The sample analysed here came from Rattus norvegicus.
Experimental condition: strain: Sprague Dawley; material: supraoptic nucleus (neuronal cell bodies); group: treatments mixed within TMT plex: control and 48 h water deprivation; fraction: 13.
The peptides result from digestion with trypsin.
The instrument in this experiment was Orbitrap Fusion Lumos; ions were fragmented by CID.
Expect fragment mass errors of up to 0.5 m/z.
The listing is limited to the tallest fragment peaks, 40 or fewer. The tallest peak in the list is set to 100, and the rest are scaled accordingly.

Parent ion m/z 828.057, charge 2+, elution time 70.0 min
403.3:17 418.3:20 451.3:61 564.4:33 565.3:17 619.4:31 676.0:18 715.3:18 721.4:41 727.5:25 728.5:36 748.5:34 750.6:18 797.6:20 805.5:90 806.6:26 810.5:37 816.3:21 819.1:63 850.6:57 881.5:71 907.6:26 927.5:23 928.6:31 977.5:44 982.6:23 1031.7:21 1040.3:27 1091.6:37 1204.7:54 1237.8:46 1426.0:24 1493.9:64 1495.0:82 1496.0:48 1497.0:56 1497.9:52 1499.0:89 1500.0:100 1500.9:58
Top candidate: (tmtpro)-LK(tmtpro)GPSLK(tmtpro) - 0.95
Mods: a TMTpro tag on the N-terminus, a TMTpro tag on K2 and a TMTpro tag on K7 | Explained intensity: 37% | Cleavages seen: 5 of 6 | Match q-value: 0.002 | Observed mass: 1654.099 Da
Labelled peaks:
403.3 17 y5^2+
418.3 20 b1
451.3 61 y1
564.4 33 y2
565.3 17 y2 13C
619.4 31 y6^2+
676.0 18 unknown
715.3 18 unknown
721.4 41 unknown
727.5 25 unknown
728.5 36 unknown
748.5 34 y4
750.6 18 unknown
797.6 20 unknown
805.5 90 y5
806.6 26 y5 13C
810.5 37 unknown
816.3 21 unknown
819.1 63 p-H2O^2+
850.6 57 b2
881.5 71 unknown
907.6 26 b3
927.5 23 unknown
928.6 31 unknown
977.5 44 unknown
982.6 23 unknown
1031.7 21 unknown
1040.3 27 unknown
1091.6 37 b5
1204.7 54 b6
1237.8 46 y6
1426.0 24 unknown
1493.9 64 unknown
1495.0 82 unknown
1496.0 48 unknown
1497.0 56 unknown
1497.9 52 unknown
1499.0 89 unknown
1500.0 100 unknown
1500.9 58 unknown